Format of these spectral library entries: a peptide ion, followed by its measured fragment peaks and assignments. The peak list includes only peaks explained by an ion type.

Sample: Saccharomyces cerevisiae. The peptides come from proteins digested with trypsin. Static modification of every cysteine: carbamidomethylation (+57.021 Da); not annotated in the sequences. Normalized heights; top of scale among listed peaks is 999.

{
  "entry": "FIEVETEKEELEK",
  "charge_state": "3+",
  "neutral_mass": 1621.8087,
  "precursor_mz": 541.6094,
  "mz_values": [147.112, 201.123, 211.108, 215.139, 229.118, 233.165, 243.134, 258.145, 261.160, 276.156, 358.162, 389.242, 500.272, 503.262, 518.283, 558.776, 567.781, 617.314, 629.318, 647.327, 672.834, 681.838, 738.379, 775.421, 904.464, 1005.512, 1116.547, 1134.557, 1233.628],
  "intensity_values": [197, 397, 83, 169, 127, 999, 183, 113, 145, 80, 48, 83, 78, 121, 73, 135, 118, 191, 70, 164, 329, 398, 131, 156, 132, 343, 98, 324, 75],
  "label": ["y1", "int. EV-CO", "int. EV-H2O", "int. IE-CO", "int. EV", "a2", "int. IE", "y2-H2O", "b2", "y2", "int. EVE", "y3", "y4-H2O", "y8^2", "y4", "y9-H2O^2", "y9^2", "y10^2", "y5-H2O", "y5", "y11-H2O^2", "y11^2", "y12^2", "y6", "y7", "y8", "y9-H2O", "y9", "y10"]
}
Probability correct: 99%